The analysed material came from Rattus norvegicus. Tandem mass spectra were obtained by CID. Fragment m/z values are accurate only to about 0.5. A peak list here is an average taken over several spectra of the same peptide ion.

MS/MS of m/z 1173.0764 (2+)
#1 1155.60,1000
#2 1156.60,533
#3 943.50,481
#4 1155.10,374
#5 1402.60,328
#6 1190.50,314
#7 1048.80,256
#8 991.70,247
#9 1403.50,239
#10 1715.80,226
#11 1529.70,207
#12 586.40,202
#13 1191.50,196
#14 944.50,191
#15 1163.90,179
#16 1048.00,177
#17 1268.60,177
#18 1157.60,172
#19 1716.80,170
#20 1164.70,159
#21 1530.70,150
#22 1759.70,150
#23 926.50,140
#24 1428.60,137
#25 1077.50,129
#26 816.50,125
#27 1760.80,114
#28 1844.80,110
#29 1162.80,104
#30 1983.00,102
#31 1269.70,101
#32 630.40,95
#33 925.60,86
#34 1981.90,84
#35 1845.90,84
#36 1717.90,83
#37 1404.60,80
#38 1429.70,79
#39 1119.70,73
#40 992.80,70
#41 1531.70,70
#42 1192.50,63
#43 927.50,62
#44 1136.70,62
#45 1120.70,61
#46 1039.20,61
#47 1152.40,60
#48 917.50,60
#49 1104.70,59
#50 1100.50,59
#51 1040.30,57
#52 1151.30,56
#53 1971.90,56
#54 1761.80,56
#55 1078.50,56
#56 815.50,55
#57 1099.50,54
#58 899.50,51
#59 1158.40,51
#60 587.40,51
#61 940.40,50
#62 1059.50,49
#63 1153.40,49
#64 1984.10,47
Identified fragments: y10 = 1155.60; y10 isotope = 1156.60; y8 = 943.50; b11 = 1402.60; b9 = 1190.50; y16 2+ = 991.70; b11 isotope = 1403.50; y14 = 1715.80; y13 = 1529.70; y5 = 586.40; b9 isotope = 1191.50; y8 isotope = 944.50; p-H2O 2+ = 1163.90; y17 2+ = 1048.00; y11 = 1268.60; y14 isotope = 1716.80; b12 = 1530.70; b14 = 1759.70; y8-NH3 = 926.50; y12 = 1428.60; b8 = 1077.50; b6 = 816.50; b14 isotope = 1760.80; y15 = 1844.80; y16 isotope = 1983.00; y11 isotope = 1269.70; b5 = 630.40; y16 = 1981.90; y15 isotope = 1845.90; y12 isotope = 1429.70; b12 isotope = 1531.70; y8-NH3 isotope = 927.50; b7 = 917.50; y18 2+ = 1104.70; b16 = 1971.90; b8 isotope = 1078.50; y7 = 815.50; b7-H2O = 899.50; y5 isotope = 587.40; b8-H2O = 1059.50
Ranking:
1. HLLHEWTC(+57.02)LPDQNDVIQAR (99%)
Theoretical neutral mass: 2344.1382 Da; Intensity explained: 76%